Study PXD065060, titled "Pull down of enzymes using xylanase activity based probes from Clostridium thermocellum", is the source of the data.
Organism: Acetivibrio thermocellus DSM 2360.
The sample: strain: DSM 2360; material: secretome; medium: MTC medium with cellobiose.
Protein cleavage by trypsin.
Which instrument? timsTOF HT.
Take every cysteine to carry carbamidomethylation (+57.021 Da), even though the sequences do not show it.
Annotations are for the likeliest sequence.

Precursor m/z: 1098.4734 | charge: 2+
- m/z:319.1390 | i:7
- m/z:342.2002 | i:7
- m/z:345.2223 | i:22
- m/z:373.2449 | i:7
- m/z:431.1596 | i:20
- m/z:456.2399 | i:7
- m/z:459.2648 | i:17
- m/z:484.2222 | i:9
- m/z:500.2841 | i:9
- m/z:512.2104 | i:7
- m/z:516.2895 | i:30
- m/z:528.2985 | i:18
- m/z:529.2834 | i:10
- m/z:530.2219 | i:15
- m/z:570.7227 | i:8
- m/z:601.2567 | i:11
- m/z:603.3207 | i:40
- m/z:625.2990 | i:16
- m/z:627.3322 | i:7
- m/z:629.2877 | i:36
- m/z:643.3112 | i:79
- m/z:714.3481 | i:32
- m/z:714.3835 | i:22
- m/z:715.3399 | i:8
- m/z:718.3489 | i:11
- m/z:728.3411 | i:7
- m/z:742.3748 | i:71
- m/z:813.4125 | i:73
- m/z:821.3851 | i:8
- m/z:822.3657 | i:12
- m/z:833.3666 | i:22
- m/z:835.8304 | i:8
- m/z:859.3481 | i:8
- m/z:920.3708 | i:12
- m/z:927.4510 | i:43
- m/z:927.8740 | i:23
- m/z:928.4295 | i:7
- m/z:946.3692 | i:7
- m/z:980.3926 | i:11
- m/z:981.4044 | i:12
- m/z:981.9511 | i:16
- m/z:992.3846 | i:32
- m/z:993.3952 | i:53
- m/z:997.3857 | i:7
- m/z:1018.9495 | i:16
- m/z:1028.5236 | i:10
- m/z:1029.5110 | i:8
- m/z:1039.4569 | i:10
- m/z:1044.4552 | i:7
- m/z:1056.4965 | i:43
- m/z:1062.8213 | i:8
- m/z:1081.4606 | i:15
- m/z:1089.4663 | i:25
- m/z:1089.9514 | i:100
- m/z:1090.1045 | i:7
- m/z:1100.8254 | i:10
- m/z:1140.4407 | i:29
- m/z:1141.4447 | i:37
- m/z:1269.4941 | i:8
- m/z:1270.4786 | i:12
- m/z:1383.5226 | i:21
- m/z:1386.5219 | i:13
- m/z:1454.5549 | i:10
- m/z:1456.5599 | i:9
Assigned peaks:
b3+	342.2002
y3+	345.2223
y4+	459.2648
y5+	516.2895
VEWD internal	530.2219
y10++	570.7227
y6+	603.3207
b5-H2O+	625.2990
b5+	643.3112
a6+	714.3835
y7+	718.3489
b6+	742.3748
b7+	813.4125
y8+	833.3666
b8+	927.4510
y16++	927.8740
y9+	980.3926
y9+ iso1	981.4044
y17++	992.3846
b9-NH3+	1039.4569
b9+	1056.4965
prec-H2O++	1089.4663
prec-NH3++	1089.9514
y10+	1140.4407
y10+ iso1	1141.4447
y11+	1269.4941
y12+	1383.5226
y13+	1454.5549
Proposed sequence: IVEWDVANECM[+15.9949]DDSGNGLR, probability 0.99
Mods: oxidation on M11
Cleavages seen: 14 of 18
Source protein: Endo-1,4-beta-xylanase Z (xynZ, P10478)
Residues: 637-655
Protein's organism: Acetivibrio thermocellus